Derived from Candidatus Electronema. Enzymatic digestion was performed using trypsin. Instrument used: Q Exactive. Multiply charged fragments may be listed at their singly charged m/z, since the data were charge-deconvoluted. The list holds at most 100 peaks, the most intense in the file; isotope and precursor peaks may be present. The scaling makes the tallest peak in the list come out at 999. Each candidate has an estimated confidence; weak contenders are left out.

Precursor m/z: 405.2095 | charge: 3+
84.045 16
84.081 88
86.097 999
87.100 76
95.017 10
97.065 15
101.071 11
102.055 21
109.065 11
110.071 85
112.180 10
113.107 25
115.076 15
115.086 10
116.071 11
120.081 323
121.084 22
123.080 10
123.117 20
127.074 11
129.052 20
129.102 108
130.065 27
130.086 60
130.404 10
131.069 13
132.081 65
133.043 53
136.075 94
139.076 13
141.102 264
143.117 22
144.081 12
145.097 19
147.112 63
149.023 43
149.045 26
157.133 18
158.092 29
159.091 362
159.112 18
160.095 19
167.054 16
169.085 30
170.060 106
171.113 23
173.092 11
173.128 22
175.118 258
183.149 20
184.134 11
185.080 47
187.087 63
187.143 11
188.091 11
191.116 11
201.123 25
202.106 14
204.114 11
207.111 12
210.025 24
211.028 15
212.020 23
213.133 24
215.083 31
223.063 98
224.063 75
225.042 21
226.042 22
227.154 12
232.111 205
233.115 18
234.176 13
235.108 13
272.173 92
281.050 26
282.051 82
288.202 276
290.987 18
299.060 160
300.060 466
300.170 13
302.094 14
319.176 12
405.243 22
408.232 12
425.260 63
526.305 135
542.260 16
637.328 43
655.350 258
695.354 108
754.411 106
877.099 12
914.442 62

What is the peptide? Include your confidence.
IWC(+57.02)VETHIR
How sure: 0.99

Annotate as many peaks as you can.
immonium L/I = 86.097; immonium W = 159.091; y2 = 288.202; y1 = 175.118; y5 = 655.350; y4 = 526.305; y6 = 754.411; a2 = 272.173; immonium H = 110.071; immonium L/I M+1 = 87.100; y3 = 425.260; y7 = 914.442; immonium C(cam) = 133.043; y1-NH3 = 158.092; y3^2+ = 213.133; immonium E = 102.055; immonium W M+1 = 160.095; y8-NH3^2+ = 542.260; immonium E-H2O = 84.045; b2 = 300.170; y5-H2O^2+ = 319.176; y3-NH3 = 408.232